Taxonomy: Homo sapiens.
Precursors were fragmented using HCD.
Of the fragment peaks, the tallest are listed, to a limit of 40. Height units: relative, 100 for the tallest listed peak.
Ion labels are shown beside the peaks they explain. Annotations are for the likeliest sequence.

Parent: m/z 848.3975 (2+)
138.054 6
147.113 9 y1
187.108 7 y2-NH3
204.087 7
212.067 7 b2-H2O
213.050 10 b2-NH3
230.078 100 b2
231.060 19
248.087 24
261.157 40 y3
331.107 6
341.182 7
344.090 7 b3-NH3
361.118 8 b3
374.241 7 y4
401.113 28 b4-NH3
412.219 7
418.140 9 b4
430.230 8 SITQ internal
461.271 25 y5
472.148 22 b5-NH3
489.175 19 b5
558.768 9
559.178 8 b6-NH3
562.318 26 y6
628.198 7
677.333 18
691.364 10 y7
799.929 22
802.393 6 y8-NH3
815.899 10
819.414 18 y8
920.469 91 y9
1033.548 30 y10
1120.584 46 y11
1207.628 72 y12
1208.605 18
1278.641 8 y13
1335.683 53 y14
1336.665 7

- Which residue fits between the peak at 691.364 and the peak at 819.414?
  Taking the difference yields 128.050, in agreement with glutamine (Q), residue mass 128.059.

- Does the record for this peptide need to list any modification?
  No, there is none to report.

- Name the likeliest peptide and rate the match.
  1. DNMGASSITQETSLGGK (prob. 99%)

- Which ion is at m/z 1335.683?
  m/z 1335.683 is y14: the last 14 residues (GASSITQETSLGGK), charge 1+.